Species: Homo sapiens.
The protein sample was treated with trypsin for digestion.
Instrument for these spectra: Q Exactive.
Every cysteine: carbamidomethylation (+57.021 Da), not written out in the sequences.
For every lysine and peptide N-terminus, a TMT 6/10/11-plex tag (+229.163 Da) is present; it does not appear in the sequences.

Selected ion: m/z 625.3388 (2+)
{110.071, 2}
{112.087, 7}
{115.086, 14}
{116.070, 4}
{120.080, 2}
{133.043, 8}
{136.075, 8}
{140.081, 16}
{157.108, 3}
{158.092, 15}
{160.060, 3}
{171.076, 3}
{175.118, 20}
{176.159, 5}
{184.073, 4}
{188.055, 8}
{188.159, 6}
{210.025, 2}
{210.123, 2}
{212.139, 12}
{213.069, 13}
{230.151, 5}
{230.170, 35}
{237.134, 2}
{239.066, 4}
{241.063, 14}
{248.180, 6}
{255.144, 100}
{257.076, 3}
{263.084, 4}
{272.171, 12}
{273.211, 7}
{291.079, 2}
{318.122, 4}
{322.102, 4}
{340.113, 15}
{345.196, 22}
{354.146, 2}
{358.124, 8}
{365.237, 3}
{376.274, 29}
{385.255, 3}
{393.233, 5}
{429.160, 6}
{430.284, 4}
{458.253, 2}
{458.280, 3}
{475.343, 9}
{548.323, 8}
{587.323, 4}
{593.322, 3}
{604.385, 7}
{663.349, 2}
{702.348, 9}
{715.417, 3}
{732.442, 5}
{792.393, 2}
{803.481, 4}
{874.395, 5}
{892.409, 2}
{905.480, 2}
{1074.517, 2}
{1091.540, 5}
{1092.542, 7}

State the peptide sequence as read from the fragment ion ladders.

The 2+ precursor at m/z 625.3388 corresponds to a neutral mass of 1248.663 Da.

In the y series, reading runs from the C-terminus and begins at water plus a proton (19.018):
y1 376.274: +357.256 = K(+229.16)
y3 548.323: +172.049 = maybe D + G; order not shown
y4 663.349: +115.026 = D
y5 792.393: +129.044 = E
y6 905.480: +113.087 = L/I
The whole peptide (MH+) lies 344.19 above the last y ion, matching D with the terminal +229.16

Reading from the N-terminal end, the b series starts at a proton (1.007):
b1 345.196: +344.189 = D with the terminal +229.16
b2 458.280: +113.084 = L/I
b3 587.323: +129.043 = E
b4 702.348: +115.025 = D
b6 874.395: +172.047 = maybe D + G; order not shown
Beyond the last b ion, up to the whole peptide (MH+, less water): 357.26 = K(+229.16)

Reading, N- to C-terminus: DLED[172.047 Da]K (unresolved stretches are given as masses). Any L could be I.

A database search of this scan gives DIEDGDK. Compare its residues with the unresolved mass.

172.047: GD, 172.048 by calculation
Peptide mass: 1248.660 Da (calculated).

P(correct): 98%
Annotation: 230.17 (tag ion), 345.20 (b1), 376.27 (y1), 430.28 (a2), 458.28 (b2), 548.32 (y3), 587.32 (b3), 663.35 (y4), 702.35 (b4), 792.39 (y5), 874.40 (b6), 905.48 (y6)